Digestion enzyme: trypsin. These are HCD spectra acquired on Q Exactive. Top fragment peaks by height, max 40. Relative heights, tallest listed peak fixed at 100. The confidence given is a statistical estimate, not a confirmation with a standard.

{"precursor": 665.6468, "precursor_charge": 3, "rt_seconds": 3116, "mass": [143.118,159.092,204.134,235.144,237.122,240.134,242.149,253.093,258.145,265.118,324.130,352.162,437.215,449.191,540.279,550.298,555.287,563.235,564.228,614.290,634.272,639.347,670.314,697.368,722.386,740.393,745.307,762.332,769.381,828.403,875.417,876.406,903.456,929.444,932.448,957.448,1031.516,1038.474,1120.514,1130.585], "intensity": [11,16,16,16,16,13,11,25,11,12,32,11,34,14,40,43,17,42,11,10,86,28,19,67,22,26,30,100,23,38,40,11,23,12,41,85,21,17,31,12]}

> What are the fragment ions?
y3 449.191
y4 563.235
y5 634.272
y6 762.332
y7 875.417
y8 1038.474
b2 253.093
b3 324.130
b4 437.215
b5 550.298
b6 697.368
b7 828.403
b8 957.448
b9 1120.514
y6-NH3 745.307
internal-LQ 242.149

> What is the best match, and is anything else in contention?
DHAILFMEYLQANNC[Carbamidomethyl]R
Chance of being right: 0.99